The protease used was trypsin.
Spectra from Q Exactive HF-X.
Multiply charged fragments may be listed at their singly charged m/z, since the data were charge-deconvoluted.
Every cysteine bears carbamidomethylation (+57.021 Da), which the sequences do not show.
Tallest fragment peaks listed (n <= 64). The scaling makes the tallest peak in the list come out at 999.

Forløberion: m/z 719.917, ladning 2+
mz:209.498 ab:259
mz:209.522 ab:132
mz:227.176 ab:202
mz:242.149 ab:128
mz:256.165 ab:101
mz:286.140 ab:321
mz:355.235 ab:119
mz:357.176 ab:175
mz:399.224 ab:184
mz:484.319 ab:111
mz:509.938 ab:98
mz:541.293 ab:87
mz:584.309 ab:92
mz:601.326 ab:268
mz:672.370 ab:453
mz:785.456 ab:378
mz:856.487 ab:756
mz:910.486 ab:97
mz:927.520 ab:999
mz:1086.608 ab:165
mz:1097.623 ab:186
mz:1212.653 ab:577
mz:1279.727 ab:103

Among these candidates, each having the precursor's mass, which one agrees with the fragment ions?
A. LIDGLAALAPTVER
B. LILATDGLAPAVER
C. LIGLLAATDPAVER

Option A. Totals of matched b and y ions: 9 for A, 2 for B and 2 for C.

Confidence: 0.99
Ion assignments: 227.176 [b2] | 242.149 [GLA internal] | 256.165 [LAA internal] | 286.140 [IDG internal] | 357.176 [DGLA internal] | 399.224 [b4] | 584.309 [y5-NH3] | 601.326 [y5] | 672.370 [y6] | 785.456 [y7] | 856.487 [y8] | 910.486 [y9-NH3] | 927.520 [y9] | 1097.623 [y11] | 1212.653 [y12]